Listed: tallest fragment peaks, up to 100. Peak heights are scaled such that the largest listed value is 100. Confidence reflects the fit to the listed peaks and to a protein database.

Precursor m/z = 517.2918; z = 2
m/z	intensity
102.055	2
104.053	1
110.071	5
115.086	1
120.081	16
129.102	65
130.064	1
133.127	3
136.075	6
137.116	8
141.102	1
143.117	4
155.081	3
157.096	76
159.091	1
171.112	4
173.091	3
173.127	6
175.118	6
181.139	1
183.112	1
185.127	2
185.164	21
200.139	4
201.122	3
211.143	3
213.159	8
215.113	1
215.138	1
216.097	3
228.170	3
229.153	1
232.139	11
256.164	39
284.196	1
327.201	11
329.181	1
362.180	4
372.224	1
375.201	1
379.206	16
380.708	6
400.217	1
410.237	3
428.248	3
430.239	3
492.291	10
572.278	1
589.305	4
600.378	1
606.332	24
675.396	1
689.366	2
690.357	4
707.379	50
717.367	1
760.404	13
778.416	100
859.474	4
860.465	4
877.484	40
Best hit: [Carbamyl]-LVATNLFGR
How sure: confident
Formula: C46H76N14O13
Monoisotopic mass: 1032.5716 Da
Intensity explained: 85%
Observed mass: 1032.569 Da
Order taken from the database: none
Peak identities:
120.08  imm(F)
129.10  a1
143.12  VA-CO internal
155.08  AT-H2O internal
157.10  b1
171.11  VA internal
173.09  AT internal
175.12  y1
215.11  y2-NH3
216.10  TN internal
228.17  a2
232.14  y2
256.16  b2
327.20  b3
329.18  TNL internal
362.18  y3-NH3
375.20  NLF internal
379.21  y3
380.71  y7-H2O++
400.22  ATNL internal
410.24  b4-H2O
428.25  b4
430.24  y8-H2O++
492.29  y4
589.31  y5-NH3
606.33  y5
689.37  y6-H2O
690.36  y6-NH3
707.38  y6
760.40  y7-H2O
778.42  y7
860.47  y8-NH3
877.48  y8

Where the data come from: Sampled organism(s): Homo sapiens. Conditions of this sample: extract: whole proteome; method: triplex SILAC (light/medium/heavy), basic reversed-phase fractionation, Q Exactive; silac mix: light lenalidomide 1 uM, medium lenalidomide 10 uM, heavy DMSO; fraction: 21. Spectra were acquired by HCD fragmentation.